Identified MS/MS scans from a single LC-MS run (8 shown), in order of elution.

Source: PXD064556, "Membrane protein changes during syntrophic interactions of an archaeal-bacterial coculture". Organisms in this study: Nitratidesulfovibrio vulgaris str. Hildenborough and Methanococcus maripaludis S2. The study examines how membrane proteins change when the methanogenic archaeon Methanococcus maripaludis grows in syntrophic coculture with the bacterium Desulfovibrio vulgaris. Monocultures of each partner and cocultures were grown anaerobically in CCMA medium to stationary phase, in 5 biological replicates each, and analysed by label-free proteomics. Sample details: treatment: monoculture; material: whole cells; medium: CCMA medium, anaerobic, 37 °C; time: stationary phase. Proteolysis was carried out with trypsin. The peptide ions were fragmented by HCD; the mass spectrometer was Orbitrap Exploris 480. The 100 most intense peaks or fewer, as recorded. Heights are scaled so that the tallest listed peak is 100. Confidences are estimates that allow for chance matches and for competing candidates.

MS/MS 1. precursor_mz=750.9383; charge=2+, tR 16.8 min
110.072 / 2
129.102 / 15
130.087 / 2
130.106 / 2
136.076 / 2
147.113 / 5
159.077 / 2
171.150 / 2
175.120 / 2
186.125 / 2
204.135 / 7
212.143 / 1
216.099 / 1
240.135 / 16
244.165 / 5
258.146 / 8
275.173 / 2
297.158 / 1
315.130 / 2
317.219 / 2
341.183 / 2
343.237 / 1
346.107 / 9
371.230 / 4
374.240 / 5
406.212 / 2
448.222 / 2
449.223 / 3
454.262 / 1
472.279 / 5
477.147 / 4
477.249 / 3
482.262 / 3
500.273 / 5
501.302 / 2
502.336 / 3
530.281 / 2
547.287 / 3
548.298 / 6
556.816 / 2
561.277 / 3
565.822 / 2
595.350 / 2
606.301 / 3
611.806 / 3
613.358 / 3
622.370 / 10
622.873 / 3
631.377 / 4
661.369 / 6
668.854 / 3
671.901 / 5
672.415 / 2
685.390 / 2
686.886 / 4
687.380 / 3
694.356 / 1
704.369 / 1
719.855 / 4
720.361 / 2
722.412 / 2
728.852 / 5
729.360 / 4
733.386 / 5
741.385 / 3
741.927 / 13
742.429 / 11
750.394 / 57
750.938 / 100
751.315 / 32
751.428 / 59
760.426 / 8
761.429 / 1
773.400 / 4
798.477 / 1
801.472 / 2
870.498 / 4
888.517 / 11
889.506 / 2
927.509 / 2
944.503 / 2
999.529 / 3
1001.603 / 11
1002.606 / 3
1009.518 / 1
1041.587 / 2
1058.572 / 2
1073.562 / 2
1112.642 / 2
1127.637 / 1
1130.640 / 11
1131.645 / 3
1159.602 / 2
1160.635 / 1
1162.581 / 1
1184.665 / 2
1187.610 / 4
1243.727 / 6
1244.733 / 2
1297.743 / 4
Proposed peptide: GTVLELKEEKGLGK
Probability: 99%
Protein match: Probable translation initiation factor IF-2 (infB, Q6M0I6)
Fragment annotation: 147.113 y1; 204.135 y2; 317.219 y3; 374.240 y4; 502.336 y5; 631.377 y6; 760.426 y7; 888.517 y8; 1001.603 y9; 501.302 y9^2; 1130.640 y10; 565.822 y10^2; 1243.727 y11; 622.370 y11^2; 671.901 y12^2; 159.077 b2; 258.146 b3; 371.230 b4; 500.273 b5; 613.358 b6; 870.498 b8; 999.529 b9; 1127.637 b10; 1184.665 b11; 1297.743 b12; 129.102 y1-H2O; 130.087 y1-NH3; 186.125 y2-H2O; 1112.642 y10-H2O; 556.816 y10-H2O^2; 240.135 b3-H2O; 482.262 b5-H2O; 595.350 b6-H2O; 343.237 a4; 472.279 a5; 741.927 parent-H2O^2; 750.938 parent^2; 130.106 y1-H2O+i; 622.873 y11^2+i; 742.429 parent-H2O^2+i; 761.429 y7+i; 1002.606 y9+i; 1131.645 y10+i; 1244.733 y11+i

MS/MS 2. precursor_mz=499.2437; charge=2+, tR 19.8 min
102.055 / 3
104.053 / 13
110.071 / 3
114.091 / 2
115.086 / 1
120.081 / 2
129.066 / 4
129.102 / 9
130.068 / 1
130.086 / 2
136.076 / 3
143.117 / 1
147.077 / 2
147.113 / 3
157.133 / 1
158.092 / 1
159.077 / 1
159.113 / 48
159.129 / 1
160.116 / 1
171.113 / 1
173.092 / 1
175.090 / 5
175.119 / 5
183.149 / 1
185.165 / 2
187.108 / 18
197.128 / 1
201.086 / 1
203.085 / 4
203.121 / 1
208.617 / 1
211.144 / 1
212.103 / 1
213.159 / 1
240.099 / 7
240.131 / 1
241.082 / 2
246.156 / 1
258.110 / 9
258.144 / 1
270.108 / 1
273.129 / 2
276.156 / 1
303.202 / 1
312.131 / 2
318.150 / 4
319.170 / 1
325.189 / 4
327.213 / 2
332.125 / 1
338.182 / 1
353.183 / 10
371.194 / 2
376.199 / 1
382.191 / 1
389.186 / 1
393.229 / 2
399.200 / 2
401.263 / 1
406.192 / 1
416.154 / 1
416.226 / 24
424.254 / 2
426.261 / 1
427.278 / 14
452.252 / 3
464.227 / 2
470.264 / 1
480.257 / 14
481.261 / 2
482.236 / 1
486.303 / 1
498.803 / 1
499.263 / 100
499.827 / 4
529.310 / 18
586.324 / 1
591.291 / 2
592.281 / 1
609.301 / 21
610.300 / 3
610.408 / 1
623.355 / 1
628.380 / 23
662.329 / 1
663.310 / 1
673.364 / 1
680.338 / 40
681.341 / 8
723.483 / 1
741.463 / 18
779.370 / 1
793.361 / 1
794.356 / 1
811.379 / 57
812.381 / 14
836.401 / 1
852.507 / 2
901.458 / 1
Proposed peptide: SVMAESFAR
Probability: 99%
Protein match: Low molecular weight phosphotyrosine protein phosphatase (MMP0488, Q6LZY5)
Fragment annotation: 175.119 y1; 246.156 y2; 393.229 y3; 480.257 y4; 609.301 y5; 680.338 y6; 811.379 y7; 406.192 y7^2; 187.108 b2; 318.150 b3; 389.186 b4; 158.092 y1-NH3; 376.199 y3-NH3; 591.291 y5-H2O; 662.329 y6-H2O; 663.310 y6-NH3; 793.361 y7-H2O; 794.356 y7-NH3; 159.113 a2; 173.092 int. AE-CO; 175.090 int. MA-CO; 201.086 int. AE; 203.085 int. MA; 102.055 Imm-E; 104.053 Imm-M; 120.081 Imm-F; 160.116 a2+i; 481.261 y4+i; 610.300 y5+i; 681.341 y6+i; 812.381 y7+i
Probable co-eluting peptide: EQIVLPSGR/2 at m/z 499.79, with 258.110 b2; 319.170 y3; 371.194 b3; 416.226 y4; 470.264 b4; 529.310 y5; 628.380 y6; 741.463 y7

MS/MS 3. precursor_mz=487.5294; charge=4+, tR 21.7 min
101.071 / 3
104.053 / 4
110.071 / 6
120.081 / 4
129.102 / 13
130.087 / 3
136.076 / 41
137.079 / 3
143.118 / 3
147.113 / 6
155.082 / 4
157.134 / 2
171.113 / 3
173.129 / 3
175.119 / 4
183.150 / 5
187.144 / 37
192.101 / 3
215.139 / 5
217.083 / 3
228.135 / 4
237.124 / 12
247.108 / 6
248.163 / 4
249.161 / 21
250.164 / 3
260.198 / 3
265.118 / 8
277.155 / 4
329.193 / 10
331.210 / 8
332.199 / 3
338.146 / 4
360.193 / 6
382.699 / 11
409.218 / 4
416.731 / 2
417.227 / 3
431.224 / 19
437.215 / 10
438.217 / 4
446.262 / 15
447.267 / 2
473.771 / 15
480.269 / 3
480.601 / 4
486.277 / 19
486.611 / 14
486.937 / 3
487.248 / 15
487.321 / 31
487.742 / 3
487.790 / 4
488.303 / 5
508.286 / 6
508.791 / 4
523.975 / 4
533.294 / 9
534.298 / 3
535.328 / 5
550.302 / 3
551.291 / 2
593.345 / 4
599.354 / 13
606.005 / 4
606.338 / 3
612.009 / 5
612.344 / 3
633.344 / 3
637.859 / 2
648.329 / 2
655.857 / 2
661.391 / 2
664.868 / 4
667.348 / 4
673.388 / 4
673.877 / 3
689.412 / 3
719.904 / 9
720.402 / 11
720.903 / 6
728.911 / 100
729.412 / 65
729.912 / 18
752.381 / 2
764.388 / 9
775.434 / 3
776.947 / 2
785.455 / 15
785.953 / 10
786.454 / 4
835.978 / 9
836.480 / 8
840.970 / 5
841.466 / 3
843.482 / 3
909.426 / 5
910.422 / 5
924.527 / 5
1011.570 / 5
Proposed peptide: IYTIPLRDVTNKSPTTK
Probability: 99%
Protein match: Large ribosomal subunit protein eL31 (rpl31e, Q6M155)
Fragment annotation: 147.113 y1; 248.163 y2; 446.262 y4; 533.294 y5; 661.391 y6; 775.434 y7; 728.911 y13^2; 785.455 y14^2; 523.975 y14^3; 835.978 y15^2; 612.009 y16^3; 277.155 b2; 129.102 y1-H2O; 130.087 y1-NH3; 719.904 y13-H2O^2; 720.402 y13-NH3^2; 776.947 y14-NH3^2; 360.193 b3-H2O; 249.161 a2; 187.144 int. TI-CO; 215.139 int. TI; 237.124 int. YT-CO; 247.108 int. YT-H2O; 265.118 int. YT; 431.224 int. TNKS; 136.076 Imm-Y; 137.079 Imm-Y+i; 250.164 a2+i; 447.267 y4+i; 534.298 y5+i; 612.344 y16^3+i; 720.903 y13-NH3^2+i; 729.412 y13^2+i; 729.912 y13^2+2i; 785.953 y14^2+i; 786.454 y14^2+2i; 836.480 y15^2+i

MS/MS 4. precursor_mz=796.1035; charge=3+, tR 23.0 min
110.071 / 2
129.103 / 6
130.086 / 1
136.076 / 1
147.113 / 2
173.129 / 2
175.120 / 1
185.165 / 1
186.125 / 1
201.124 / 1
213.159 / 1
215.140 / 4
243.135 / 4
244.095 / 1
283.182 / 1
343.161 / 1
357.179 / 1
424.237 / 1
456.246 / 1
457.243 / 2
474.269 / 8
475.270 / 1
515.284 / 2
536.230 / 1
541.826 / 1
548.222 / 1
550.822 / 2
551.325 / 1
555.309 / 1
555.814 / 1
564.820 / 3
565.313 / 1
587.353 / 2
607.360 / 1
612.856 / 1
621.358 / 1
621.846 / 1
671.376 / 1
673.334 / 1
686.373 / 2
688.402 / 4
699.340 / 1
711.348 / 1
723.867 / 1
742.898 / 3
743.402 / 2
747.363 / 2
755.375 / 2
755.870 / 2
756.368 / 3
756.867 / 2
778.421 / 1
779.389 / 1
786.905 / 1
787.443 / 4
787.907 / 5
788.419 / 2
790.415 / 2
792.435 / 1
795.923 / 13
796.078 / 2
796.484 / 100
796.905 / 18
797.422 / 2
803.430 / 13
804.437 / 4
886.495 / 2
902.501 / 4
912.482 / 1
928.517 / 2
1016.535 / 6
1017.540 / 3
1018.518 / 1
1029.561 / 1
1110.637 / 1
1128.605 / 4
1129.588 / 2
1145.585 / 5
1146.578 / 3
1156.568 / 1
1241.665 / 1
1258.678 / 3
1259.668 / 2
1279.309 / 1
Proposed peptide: IESKKQDVTVIENVDTLPTTR
Probability: 99%
Protein match: Transcription factor S (rpm, Q6LXC3)
Fragment annotation: 175.120 y1; 474.269 y4; 587.353 y5; 688.402 y6; 803.430 y7; 902.501 y8; 1016.535 y9; 1145.585 y10; 1258.678 y11; 243.135 b2; 928.517 b8; 1029.561 b9; 515.284 b9^2; 564.820 b10^2; 621.358 b11^2; 742.898 b13^2; 792.435 b14^2; 457.243 y4-NH3; 671.376 y6-NH3; 1128.605 y20-NH3^2; 456.246 b8-NH3^2; 555.814 b10-H2O^2; 612.856 b11-NH3^2; 215.140 a2; 173.129 int. VT-CO; 185.165 int. VI-CO; 201.124 int. VT; 213.159 int. VI; 244.095 int. QD; 343.161 int. QDV; 357.179 int. IEN; 475.270 y4+i; 743.402 b13^2+i; 804.437 y7+i; 1017.540 y9+i

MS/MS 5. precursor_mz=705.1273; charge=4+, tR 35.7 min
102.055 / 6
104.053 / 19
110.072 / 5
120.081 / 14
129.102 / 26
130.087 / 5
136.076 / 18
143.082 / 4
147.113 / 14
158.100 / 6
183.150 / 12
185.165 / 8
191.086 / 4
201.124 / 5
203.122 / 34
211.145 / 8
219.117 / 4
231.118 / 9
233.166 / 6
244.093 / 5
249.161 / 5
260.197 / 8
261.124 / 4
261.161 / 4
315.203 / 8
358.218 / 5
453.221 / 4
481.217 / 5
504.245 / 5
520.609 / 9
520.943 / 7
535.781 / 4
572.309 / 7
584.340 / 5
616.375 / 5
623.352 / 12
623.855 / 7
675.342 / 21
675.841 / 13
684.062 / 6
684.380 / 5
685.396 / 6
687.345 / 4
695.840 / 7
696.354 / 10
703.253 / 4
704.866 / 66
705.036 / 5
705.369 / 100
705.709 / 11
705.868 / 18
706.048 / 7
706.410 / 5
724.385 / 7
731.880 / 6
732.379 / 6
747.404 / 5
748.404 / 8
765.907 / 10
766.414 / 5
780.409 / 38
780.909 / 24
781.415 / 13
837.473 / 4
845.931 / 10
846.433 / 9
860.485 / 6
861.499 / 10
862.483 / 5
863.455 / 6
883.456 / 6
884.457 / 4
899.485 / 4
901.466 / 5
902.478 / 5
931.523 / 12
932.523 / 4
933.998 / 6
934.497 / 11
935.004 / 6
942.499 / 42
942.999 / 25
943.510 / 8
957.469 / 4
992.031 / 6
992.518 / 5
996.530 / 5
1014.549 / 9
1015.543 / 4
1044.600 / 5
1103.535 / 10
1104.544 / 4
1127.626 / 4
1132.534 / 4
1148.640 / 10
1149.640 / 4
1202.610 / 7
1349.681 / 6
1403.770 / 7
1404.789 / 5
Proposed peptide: ETVLTKNDLIMPIFVDENLKNNEK
Probability: 99%
Protein match: Delta-aminolevulinic acid dehydratase (hemB, Q6LXT9)
Fragment annotation: 147.113 y1; 504.245 y4; 1103.535 y9; 1202.610 y10; 1349.681 y11; 675.342 y11^2; 731.880 y12^2; 780.409 y13^2; 520.609 y13^3; 845.931 y14^2; 901.466 b8; 1014.549 b9; 1127.626 b10; 129.102 y1-H2O; 130.087 y1-NH3; 883.456 b8-H2O; 996.530 b9-H2O; 102.055 a1; 358.218 int. LIM; 572.309 int. PIFVD; 104.053 Imm-M; 120.081 Imm-F; 520.943 y13^3+i; 675.841 y11^2+i; 732.379 y12^2+i; 780.909 y13^2+i; 781.415 y13^2+2i; 846.433 y14^2+i; 884.457 b8-H2O+i; 902.478 b8+i; 1104.544 y9+i

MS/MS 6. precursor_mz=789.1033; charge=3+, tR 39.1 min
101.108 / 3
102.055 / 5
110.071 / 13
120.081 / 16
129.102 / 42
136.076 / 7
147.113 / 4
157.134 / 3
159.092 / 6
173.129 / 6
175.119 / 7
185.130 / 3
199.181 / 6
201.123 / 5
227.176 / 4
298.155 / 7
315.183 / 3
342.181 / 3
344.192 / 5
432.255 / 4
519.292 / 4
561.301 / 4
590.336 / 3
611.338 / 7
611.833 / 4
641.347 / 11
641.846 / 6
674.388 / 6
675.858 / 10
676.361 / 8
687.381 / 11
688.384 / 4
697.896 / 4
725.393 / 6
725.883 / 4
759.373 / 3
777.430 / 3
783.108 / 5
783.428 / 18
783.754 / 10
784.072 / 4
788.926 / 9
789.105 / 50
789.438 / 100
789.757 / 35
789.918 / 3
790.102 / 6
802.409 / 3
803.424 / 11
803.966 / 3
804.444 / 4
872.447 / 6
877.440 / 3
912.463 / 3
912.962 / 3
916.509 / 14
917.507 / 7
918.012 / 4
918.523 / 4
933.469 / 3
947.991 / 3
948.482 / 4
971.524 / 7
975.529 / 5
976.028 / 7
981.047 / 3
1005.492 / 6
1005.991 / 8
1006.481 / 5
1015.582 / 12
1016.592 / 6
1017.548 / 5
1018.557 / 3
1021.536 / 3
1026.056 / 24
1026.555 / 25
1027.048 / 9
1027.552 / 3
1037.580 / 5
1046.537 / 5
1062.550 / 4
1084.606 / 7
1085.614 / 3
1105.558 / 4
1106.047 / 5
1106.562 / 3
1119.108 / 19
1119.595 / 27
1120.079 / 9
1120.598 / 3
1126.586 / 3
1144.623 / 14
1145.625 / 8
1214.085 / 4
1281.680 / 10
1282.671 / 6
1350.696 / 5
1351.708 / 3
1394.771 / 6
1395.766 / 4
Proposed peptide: KWTDEVLVLHEVLEIEKER
Probability: 99%
Protein match: A-type ATP synthase subunit I (atpI, Q6LYF2)
Fragment annotation: 175.119 y1; 432.255 y3; 561.301 y4; 674.388 y5; 803.424 y6; 916.509 y7; 1015.582 y8; 1144.623 y9; 1281.680 y10; 641.347 y10^2; 1394.771 y11; 697.896 y11^2; 803.966 y13^2; 975.529 y16^2; 1026.056 y17^2; 1119.108 y18^2; 315.183 b2; 759.373 b6; 872.447 b7; 971.524 b8; 1084.606 b9; 611.338 b10^2; 1350.696 b11; 675.858 b11^2; 725.393 b12^2; 1017.548 y17-NH3^2; 298.155 b2-NH3; 101.108 a1; 783.108 parent-H2O^3; 783.428 parent-NH3^3; 102.055 Imm-E; 110.071 Imm-H; 159.092 Imm-W; 641.846 y10^2+i; 676.361 b11^2+i; 917.507 y7+i; 976.028 y16^2+i; 1016.592 y8+i; 1026.555 y17^2+i; 1027.048 y17^2+2i; 1027.552 y17^2+3i; 1085.614 b9+i; 1145.625 y9+i; 1351.708 b11+i; 1395.766 y11+i

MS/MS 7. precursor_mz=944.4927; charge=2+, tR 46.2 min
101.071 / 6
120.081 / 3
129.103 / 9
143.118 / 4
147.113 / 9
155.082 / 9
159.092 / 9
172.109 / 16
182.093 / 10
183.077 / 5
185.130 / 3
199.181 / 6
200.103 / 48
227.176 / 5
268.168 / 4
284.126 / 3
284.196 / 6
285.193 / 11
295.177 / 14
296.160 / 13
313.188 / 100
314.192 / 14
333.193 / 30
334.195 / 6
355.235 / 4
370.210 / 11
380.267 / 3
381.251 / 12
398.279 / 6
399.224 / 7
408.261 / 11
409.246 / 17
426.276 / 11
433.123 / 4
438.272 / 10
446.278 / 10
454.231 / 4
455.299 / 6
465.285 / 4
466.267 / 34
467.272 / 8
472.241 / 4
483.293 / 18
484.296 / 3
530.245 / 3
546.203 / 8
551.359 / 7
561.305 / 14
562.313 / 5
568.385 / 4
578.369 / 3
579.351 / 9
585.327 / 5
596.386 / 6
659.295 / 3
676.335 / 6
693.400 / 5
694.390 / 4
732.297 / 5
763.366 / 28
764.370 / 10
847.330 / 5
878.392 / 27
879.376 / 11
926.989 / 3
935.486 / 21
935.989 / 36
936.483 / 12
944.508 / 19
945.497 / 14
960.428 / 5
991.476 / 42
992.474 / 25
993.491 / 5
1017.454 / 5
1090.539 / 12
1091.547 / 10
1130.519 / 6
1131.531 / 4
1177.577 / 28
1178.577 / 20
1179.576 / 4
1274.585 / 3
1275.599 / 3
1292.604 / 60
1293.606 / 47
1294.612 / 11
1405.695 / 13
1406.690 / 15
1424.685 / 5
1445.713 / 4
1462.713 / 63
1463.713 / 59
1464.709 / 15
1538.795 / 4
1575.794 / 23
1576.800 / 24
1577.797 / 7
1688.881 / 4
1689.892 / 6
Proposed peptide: QALLGIDSVLDSDDIWK
Probability: 99%
Protein match: H(2)/formate:CoB-CoM heterodisulfide,ferredoxin reductase subunit C2 (hdrC2, Q6LYD7)
Fragment annotation: 147.113 y1; 333.193 y2; 446.278 y3; 561.305 y4; 676.335 y5; 763.366 y6; 878.392 y7; 991.476 y8; 1090.539 y9; 1177.577 y10; 1292.604 y11; 1405.695 y12; 1462.713 y13; 1575.794 y14; 1688.881 y15; 200.103 b2; 313.188 b3; 426.276 b4; 483.293 b5; 129.103 y1-H2O; 1274.585 y11-H2O; 182.093 b2-H2O; 183.077 b2-NH3; 295.177 b3-H2O; 296.160 b3-NH3; 408.261 b4-H2O; 409.246 b4-NH3; 465.285 b5-H2O; 466.267 b5-NH3; 578.369 b6-H2O; 579.351 b6-NH3; 693.400 b7-H2O; 1424.685 b14-H2O; 101.071 a1; 172.109 a2; 285.193 a3; 398.279 a4; 455.299 a5; 935.486 parent-H2O^2; 185.130 int. AL; 199.181 int. LL-CO; 227.176 int. LL; 284.196 int. LLG; 355.235 int. ALLG; 399.224 int. LGID; 433.123 int. DSDD; 159.092 Imm-W; 314.192 b3+i; 334.195 y2+i; 467.272 b5-NH3+i; 484.296 b5+i; 562.313 y4+i; 764.370 y6+i; 935.989 parent-H2O^2+i; 936.483 parent-H2O^2+2i; 992.474 y8+i; 1091.547 y9+i; 1178.577 y10+i; 1179.576 y10+2i; 1275.599 y11-H2O+i; 1293.606 y11+i; 1294.612 y11+2i; 1406.690 y12+i; 1463.713 y13+i; 1464.709 y13+2i; 1576.800 y14+i; 1577.797 y14+2i; 1689.892 y15+i

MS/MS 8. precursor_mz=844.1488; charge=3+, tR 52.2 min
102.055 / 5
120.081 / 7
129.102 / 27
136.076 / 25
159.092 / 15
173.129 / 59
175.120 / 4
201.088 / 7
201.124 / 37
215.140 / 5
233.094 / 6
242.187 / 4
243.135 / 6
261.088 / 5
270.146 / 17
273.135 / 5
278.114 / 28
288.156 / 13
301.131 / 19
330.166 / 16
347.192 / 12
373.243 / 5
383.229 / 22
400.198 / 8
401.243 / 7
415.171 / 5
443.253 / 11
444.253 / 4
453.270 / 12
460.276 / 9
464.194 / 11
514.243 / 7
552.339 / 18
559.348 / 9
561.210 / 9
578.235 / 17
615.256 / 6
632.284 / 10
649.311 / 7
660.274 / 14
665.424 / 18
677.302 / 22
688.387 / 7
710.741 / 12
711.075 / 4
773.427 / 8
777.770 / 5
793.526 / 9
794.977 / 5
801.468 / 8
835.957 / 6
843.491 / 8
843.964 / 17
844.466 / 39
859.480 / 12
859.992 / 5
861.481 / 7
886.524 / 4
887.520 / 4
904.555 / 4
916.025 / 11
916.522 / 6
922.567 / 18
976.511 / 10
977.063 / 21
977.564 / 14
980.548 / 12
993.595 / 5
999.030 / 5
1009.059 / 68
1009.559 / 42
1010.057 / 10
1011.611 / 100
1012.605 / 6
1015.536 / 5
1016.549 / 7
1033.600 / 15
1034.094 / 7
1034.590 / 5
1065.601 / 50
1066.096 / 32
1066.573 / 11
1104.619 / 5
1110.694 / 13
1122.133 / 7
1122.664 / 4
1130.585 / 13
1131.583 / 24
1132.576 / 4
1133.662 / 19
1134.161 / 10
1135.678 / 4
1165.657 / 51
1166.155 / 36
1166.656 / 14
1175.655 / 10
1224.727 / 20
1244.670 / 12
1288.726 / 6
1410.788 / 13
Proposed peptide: TVSIIGEIETAKIAKDAIEM[Oxidation]LLR
Probability: 99%
Protein match: K Homology domain-containing protein (MMP0605, Q6LZL9)
Fragment annotation: 175.120 y1; 861.481 y7; 976.511 y8; 1104.619 y9; 1175.655 y10; 1288.726 y11; 794.977 y14^2; 859.480 y15^2; 916.025 y16^2; 980.548 y17^2; 1009.059 y18^2; 1065.601 y19^2; 1165.657 y21^2; 201.124 b2; 288.156 b3; 401.243 b4; 1122.133 b21^2; 773.427 y6-NH3; 977.063 y18-CH4SO^2; 1033.600 y19-CH4SO^2; 1133.662 y21-CH4SO^2; 270.146 b3-H2O; 383.229 b4-H2O; 173.129 a2; 102.055 Imm-E; 916.522 y16^2+i; 977.564 y18-CH4SO^2+i; 1009.559 y18^2+i; 1010.057 y18^2+2i; 1034.094 y19-CH4SO^2+i; 1034.590 y19-CH4SO^2+2i; 1066.096 y19^2+i; 1134.161 y21-CH4SO^2+i; 1166.155 y21^2+i; 1166.656 y21^2+2i